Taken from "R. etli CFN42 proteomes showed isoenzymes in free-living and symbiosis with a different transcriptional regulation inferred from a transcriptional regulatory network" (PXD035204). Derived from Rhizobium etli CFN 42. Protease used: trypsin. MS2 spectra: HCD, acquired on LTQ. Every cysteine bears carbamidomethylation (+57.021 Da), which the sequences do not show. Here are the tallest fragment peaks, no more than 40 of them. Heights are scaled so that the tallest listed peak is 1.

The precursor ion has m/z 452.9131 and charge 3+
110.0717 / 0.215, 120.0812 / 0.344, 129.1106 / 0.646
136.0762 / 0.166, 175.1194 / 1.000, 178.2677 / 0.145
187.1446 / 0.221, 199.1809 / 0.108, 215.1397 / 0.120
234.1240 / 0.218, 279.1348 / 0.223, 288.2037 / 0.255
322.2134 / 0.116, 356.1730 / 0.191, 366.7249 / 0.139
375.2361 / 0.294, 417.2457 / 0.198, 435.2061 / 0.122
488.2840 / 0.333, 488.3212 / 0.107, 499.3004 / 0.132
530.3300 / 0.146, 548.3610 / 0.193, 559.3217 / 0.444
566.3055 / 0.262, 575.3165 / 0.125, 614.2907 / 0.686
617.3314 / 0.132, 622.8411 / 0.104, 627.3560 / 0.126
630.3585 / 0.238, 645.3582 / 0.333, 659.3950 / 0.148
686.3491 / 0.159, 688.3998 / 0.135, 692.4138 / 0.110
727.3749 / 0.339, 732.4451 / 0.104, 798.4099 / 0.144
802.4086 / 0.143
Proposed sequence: RNDIDLAAAIER
ID confidence: 0.99
Precursor mass error: +1.3 ppm | Explained intensity: 36% | Cleavages seen: 6 of 11 | Protein match: Hypothetical conserved protein (RHE_CH00945, Q2KBN0) | Position in protein: 82-93 | Organism: Rhizobium etli
Explained peaks:
- 175.1194: y1
- 417.2457: y3
- 488.2840: y4
- 559.3217: y5
- 630.3585: y6
- 614.2907: b5
- 727.3749: b6
- 798.4099: b7